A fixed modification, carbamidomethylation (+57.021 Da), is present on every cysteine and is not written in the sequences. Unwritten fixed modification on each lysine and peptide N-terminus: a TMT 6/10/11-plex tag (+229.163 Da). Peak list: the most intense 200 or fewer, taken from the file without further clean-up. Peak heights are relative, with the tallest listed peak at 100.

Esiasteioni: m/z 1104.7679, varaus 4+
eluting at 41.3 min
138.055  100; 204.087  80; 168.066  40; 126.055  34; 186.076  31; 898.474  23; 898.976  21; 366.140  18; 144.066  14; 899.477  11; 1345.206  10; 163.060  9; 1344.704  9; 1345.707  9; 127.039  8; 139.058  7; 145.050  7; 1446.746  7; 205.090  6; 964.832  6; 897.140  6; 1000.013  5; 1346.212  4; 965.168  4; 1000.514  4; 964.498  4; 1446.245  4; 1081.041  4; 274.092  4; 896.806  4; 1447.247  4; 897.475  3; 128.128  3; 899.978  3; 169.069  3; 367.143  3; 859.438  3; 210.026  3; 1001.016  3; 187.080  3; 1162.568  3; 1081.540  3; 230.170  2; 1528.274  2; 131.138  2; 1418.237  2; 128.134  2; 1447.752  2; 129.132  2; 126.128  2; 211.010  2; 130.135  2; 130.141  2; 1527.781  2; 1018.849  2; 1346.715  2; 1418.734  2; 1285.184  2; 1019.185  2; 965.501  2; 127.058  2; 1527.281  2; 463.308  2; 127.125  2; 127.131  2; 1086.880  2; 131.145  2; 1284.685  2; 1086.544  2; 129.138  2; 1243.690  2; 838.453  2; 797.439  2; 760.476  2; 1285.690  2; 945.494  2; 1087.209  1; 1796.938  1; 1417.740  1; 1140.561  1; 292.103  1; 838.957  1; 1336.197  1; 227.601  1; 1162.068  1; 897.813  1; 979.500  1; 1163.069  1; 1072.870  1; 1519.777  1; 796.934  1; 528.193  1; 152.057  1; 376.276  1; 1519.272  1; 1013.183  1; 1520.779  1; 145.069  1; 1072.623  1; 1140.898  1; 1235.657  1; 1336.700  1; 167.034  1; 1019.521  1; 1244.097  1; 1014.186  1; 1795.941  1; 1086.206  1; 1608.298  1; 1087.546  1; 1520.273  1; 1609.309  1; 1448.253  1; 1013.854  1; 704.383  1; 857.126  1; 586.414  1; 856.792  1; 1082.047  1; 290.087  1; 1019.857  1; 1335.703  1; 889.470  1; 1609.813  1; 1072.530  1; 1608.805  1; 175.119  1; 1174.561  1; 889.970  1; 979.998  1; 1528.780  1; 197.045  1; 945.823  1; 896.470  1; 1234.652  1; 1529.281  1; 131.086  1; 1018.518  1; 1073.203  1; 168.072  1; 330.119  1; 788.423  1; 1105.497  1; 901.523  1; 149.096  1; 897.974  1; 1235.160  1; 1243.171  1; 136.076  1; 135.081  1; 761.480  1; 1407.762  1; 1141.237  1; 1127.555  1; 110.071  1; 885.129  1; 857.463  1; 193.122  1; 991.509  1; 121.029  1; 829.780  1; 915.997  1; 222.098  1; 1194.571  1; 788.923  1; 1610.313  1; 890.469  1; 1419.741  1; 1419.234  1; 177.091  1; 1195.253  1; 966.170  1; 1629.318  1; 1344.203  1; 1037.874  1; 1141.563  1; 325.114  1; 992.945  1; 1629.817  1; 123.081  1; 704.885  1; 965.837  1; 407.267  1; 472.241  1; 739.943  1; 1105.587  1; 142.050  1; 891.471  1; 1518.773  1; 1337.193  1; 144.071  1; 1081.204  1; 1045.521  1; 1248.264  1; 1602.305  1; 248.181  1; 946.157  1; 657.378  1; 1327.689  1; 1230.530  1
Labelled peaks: none made
Leading candidate: no peptide assigned

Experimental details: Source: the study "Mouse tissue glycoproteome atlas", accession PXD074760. Taxonomy: Mus musculus. Sample conditions: strain: C57BL/6N; material: small intestine; extract: glycopeptide enriched (ZIC-HILIC); sex: 5 male and 5 female mice plus pooled reference in one TMT set. Peptides were generated by digestion with trypsin. The spectra come from Orbitrap Exploris 240, and fragmentation was by HCD.